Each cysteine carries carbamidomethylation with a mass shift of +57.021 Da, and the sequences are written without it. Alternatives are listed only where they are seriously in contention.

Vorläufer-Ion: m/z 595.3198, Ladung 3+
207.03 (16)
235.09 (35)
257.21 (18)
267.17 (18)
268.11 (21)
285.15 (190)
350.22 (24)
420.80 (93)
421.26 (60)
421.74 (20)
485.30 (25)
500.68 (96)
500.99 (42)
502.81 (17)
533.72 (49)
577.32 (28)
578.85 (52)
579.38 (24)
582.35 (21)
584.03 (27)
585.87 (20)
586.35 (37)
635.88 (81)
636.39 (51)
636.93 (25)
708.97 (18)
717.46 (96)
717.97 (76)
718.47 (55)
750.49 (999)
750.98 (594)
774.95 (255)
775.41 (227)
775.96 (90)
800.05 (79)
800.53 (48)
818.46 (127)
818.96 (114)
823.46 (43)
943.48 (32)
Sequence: NAVPFDSRPPAVTSGIR 90%
Calculated monoisotopic mass: 1782.9377 Da
Matched intensity: 36%
Observed mass: 1782.938 Da
Annotation: {"268.11": "b3-NH3+", "285.15": "b3+", "500.68": "y14+++", "750.49": "y14++", "800.05": "y15++", "800.53": "y8+"}

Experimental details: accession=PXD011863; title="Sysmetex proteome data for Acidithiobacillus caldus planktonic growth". Species sampled: Acidithiobacillus caldus. Sample details: material: planktonic cells. Digest: trypsin. Data acquired on LTQ Orbitrap Elite. Fragment m/z values are accurate only to about 0.5.